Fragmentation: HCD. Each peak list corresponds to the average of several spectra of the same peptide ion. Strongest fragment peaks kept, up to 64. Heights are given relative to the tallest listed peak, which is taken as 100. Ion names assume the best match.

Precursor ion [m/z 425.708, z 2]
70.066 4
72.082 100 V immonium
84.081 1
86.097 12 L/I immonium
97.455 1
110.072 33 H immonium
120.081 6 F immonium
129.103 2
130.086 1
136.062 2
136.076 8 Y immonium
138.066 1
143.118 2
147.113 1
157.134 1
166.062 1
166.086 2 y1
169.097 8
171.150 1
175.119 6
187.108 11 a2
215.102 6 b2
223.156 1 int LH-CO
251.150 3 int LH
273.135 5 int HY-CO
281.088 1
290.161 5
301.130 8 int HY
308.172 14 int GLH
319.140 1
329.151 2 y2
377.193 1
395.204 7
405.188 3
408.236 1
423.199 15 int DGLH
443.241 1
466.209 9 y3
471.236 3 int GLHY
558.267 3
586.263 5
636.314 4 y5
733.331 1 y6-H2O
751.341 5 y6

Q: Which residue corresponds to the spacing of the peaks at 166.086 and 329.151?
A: Taking the difference yields 163.065, in agreement with tyrosine (Y), residue mass 163.063.

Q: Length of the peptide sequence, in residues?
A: The peptide has 7 residues.

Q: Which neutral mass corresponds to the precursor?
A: 849.401 Da; that is (m/z − 1.00728) times 2.

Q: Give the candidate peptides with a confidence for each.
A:
* VDGLHYF, 0.99

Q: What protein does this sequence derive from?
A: Outer membrane porin N (ompN, P77747), residues 38 to 44 (other genes whose proteins hold it: 1).

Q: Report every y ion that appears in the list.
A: y1, y2, y3, y5 and y6.